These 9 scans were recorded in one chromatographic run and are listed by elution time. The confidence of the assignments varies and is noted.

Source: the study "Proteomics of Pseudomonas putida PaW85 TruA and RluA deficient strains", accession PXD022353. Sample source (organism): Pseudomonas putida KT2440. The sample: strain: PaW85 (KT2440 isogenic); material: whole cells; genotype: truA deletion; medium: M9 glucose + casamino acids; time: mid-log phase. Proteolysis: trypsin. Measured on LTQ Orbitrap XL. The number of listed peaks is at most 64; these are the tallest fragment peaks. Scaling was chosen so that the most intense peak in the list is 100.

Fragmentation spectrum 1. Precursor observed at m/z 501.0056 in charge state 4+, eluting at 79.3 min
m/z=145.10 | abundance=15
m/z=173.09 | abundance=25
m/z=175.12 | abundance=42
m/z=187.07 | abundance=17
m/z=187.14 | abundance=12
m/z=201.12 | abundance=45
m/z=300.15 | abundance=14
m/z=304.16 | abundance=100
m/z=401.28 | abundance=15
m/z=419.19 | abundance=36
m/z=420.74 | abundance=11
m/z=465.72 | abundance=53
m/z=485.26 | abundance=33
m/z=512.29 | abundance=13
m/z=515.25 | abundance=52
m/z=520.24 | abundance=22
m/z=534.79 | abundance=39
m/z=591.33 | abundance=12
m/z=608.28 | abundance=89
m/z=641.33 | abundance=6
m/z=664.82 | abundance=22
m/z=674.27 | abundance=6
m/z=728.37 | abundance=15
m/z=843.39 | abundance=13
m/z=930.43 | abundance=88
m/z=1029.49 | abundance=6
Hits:
1. DLKAN[Deamidated]GNRVVLEGNTDER	moderate, 75%
2. DLKANGN[Deamidated]RVVLEGNTDER	very weak, 15%
Protein match: Peptidoglycan-associated lipoprotein (pal, P0A138)
Peak assignments (best match):
mz,ion
175.12,y1
187.07,int. AN[Deamidated]
201.12,a2
300.15,int. LEG
304.16,y2
419.19,y3
485.26,b9 2+
520.24,y4
534.79,b10 2+
591.33,b11 2+
674.27,y6-NH3

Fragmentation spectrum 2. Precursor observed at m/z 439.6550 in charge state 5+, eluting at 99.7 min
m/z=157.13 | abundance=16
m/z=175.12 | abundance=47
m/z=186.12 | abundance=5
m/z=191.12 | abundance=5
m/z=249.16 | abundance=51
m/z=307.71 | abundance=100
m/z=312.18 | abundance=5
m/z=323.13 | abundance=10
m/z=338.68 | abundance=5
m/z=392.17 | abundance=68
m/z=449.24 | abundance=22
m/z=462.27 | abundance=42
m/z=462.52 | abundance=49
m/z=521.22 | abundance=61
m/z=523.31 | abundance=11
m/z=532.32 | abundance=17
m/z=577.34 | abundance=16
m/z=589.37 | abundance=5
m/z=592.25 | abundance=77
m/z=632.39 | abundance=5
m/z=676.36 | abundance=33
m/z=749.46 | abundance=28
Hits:
1. YIAPGKLPVHASLAVGAVHHR as its M+1 isotope	weak, 60%
Peak assignments:
mz,ion
175.12,y1
249.16,a2
312.18,y2
338.68,y6 2+
449.24,y3
676.36,y6

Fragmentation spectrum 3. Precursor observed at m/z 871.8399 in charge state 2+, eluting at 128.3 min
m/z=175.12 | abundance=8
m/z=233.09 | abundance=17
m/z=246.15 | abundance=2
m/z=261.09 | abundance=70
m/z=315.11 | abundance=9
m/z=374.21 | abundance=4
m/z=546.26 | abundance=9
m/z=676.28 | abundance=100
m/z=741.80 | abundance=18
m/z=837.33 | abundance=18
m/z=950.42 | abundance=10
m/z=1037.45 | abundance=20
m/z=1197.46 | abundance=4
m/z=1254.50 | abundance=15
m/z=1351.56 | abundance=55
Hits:
1. MEMPGC[Carbamidomethyl]SLC[Carbamidomethyl]MGN[Deamidated]QAR	strong, 90%
2. MEMPGC[Carbamidomethyl]SLC[Carbamidomethyl]MGNQ[Deamidated]AR	very weak, 5%
Calculated monoisotopic mass: 1741.6714 Da
Matched intensity: 99%
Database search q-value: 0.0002
Protein match: Aconitate hydratase B (acnB, Q88KF1)
Peak assignments (best match):
mz,ion
175.12,y1
233.09,a2
246.15,y2
261.09,b2
315.11,int. PGC[Carbamidomethyl]
374.21,y3
546.26,y5
676.28,y12 2+
741.80,y13 2+
837.33,y7
950.42,y8
1037.45,y9
1254.50,y11
1351.56,y12

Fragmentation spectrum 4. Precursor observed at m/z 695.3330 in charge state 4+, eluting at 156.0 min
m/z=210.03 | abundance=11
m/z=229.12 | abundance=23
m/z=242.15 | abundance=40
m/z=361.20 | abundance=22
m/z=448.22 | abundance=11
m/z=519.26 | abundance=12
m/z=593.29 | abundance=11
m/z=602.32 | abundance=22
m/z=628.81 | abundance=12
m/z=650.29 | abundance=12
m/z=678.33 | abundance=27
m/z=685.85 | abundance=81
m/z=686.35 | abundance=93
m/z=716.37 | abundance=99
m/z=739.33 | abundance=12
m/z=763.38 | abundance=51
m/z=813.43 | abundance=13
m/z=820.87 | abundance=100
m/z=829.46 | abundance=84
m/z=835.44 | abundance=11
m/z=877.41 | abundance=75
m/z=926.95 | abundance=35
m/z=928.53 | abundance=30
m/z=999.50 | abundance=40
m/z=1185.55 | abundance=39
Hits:
1. LQEENGHSAVEVEVAGEGETTLHWR as its M+1 isotope	moderate, 80%
2. LQEEN[Deamidated]GHSAVEVEVAGEGETTLHWR	very weak, 10%
Protein match: 2-isopropylmalate synthase (leuA, Q88P28)
Peak assignments (best match):
mz,ion
242.15,b2
361.20,y2
593.29,y10 2+
628.81,y11 2+
678.33,y12 2+
813.43,y6
999.50,y8
1185.55,y10

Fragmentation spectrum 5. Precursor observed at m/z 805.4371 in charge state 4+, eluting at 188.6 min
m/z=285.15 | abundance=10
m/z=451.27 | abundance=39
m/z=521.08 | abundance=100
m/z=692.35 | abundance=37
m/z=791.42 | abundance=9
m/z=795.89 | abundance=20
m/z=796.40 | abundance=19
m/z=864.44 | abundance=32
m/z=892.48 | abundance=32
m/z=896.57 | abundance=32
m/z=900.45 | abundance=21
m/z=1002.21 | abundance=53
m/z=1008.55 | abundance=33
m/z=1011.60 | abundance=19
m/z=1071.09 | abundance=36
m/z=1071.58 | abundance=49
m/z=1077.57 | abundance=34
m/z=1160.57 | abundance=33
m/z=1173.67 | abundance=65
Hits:
1. NVAAVSVHADLPPFAKPGQVVDITVSSIGNSK as its M+1 isotope	weak, 60%
Peak assignments:
mz,ion
285.15,b3
692.35,y7
791.42,y8
892.48,y9
1002.21,y30 3+
1071.09,y21 2+
1077.57,b11

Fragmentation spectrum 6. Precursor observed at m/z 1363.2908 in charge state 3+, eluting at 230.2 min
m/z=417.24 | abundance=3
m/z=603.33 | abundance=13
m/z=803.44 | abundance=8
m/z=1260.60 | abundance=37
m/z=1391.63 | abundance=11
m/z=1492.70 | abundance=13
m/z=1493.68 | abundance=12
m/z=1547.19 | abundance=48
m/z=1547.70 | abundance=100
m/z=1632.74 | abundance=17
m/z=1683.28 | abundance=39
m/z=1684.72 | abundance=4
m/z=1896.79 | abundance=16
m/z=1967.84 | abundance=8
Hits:
1. FSDTGNVTGLPGPDRFALC[Carbamidomethyl]LAGDC[Carbamidomethyl]ATMGGNNDSLWLER as its M+3 isotope	very weak, 35%
2. FSDTGNVTGLPGPDRFALC[Carbamidomethyl]LAGDC[Carbamidomethyl]ATMGGN[Deamidated]NDSLWLER as its M+2 isotope	very weak, 10%
3. FSDTGNVTGLPGPDRFALC[Carbamidomethyl]LAGDC[Carbamidomethyl]ATMGGNN[Deamidated]DSLWLER as its M+2 isotope	very weak, 10%
4. FSDTGN[Deamidated]VTGLPGPDRFALC[Carbamidomethyl]LAGDC[Carbamidomethyl]ATMGGNNDSLWLER as its M+2 isotope	very weak, 5%
Peak assignments (best match):
mz,ion
417.24,y3
603.33,y4
803.44,y6
1260.60,y11
1391.63,y12
1492.70,y13
1547.19,y28 2+
1547.70,y28 2+ M+1
1632.74,b32-H2O 2+

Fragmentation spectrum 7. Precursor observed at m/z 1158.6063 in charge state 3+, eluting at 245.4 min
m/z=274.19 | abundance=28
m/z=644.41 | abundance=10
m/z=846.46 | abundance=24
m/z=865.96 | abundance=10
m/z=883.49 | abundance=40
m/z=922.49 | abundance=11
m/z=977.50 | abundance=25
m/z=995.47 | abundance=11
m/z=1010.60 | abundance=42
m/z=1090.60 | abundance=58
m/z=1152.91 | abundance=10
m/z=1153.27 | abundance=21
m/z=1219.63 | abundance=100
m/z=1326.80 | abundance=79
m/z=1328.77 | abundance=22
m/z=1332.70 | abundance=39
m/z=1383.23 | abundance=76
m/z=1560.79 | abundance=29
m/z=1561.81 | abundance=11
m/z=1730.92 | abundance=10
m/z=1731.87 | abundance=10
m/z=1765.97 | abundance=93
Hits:
1. TAEYELTTKLDYSILGLNNLELMSDKLEVR as its M+2 isotope	strong, 90%
Calculated monoisotopic mass: 3470.7855 Da
Matched intensity: 55%
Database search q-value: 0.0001
Protein match: LPS-assembly lipoprotein LptE (lptE, Q88DN0)
Peak assignments:
mz,ion
274.19,y2
644.41,y5
846.46,y7
865.96,y15 2+
922.49,y16 2+
977.50,y8
1090.60,y9
1219.63,y10
1332.70,y11
1383.23,y24 2+
1560.79,y13
1730.92,y15

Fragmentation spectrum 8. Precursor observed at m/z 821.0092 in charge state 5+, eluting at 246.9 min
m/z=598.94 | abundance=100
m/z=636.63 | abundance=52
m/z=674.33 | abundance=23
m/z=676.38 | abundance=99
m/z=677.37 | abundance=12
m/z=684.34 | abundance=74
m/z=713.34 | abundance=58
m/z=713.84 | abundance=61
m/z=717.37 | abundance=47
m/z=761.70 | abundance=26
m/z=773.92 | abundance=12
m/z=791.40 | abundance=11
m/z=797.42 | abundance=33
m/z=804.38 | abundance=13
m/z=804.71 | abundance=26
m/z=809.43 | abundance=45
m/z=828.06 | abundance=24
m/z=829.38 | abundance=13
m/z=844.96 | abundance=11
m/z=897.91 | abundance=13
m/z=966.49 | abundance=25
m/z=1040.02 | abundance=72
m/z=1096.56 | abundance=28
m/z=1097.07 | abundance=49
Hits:
1. LDHEQSEDRFAELSHILFDQAALAAGDSLKDPAAYVR as its M+2 isotope	strong, 90%
Calculated monoisotopic mass: 4098.0083 Da
Matched intensity: 74%
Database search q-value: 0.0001
Protein match: Chaperone protein HtpG (htpG, Q88FB9)
Peak assignments:
mz,ion
598.94,b15 3+
636.63,b16 3+
674.33,b17 3+
676.38,y6
717.37,y14 2+
761.70,b19 3+
773.92,y15 2+
791.40,y7
804.38,b20 3+
804.71,b20 3+ M+1
809.43,y16 2+
828.06,b21 3+
829.38,b14 2+
844.96,y17 2+
897.91,b15 2+
966.49,y19 2+
1040.02,y20 2+
1096.56,y21 2+
1097.07,y21 2+ M+1

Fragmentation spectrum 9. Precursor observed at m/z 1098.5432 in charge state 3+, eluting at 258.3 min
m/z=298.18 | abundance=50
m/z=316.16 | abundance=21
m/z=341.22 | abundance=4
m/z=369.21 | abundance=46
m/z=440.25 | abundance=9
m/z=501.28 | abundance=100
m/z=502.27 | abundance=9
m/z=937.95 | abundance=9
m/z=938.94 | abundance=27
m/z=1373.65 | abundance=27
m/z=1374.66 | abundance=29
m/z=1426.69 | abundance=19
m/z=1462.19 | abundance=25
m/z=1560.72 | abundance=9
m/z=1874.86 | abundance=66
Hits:
1. SPLAAGGDFTTLALTPFAWGSDFDTHLPASAR as its M+3 isotope	weak, 60%
Peak assignments:
mz,ion
298.18,b3
316.16,y3-NH3
341.22,a4
369.21,b4
440.25,b5
501.28,y5
937.95,y17 2+
1373.65,y13
1374.66,y13 M+1
1874.86,y17